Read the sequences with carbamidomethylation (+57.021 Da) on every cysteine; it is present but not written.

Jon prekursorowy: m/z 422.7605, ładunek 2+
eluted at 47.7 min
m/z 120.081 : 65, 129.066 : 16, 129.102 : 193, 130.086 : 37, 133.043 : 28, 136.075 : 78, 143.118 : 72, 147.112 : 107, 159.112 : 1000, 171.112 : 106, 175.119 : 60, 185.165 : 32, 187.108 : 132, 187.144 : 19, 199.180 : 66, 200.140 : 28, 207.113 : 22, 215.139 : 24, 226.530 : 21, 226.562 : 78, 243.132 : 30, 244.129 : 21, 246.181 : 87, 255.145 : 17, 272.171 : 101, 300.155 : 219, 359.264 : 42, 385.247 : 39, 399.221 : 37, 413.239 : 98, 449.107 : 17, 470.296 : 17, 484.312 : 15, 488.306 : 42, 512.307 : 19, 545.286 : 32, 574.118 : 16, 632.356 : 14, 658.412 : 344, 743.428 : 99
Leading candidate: SVGIEIVK
Estimated confidence: confident
Runners-up: none
Precursor mass error: -0.1 ppm
Matched intensity: 75%
Bond coverage: 6 of 7
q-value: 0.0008
Source protein: GLUG domain-containing protein (CBS1_07545, A0ABX5QT97)
Residues: 296-303
Ion assignments: 147.112 y1, 246.181 y2, 359.264 y3, 488.306 y4, 658.412 y6, 187.108 b2, 244.129 b3, 129.102 y1-H2O, 130.086 y1-NH3, 470.296 y4-H2O, 159.112 a2, 143.118 int GI-CO, 171.112 int GI, 215.139 int IE-CO, 243.132 int IE, 300.155 int GIE, 399.221 int VGIE, 413.239 int GIEI

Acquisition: The sample was obtained from Fervidobacterium changbaicum. Comparative shotgun proteomics of the thermophilic bacterium Fervidobacterium changbaicum CBS-1 grown anaerobically on chicken feather or glucose as sole carbon source. Cellular proteome and exoproteome were analysed to find enzymes involved in feather keratin degradation. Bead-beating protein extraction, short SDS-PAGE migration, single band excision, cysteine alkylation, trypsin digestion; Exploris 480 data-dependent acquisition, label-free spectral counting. Sample details: strain: CBS-1; genome: CP026721. Peptides were generated by digestion with trypsin. Recorded on Orbitrap Exploris 480.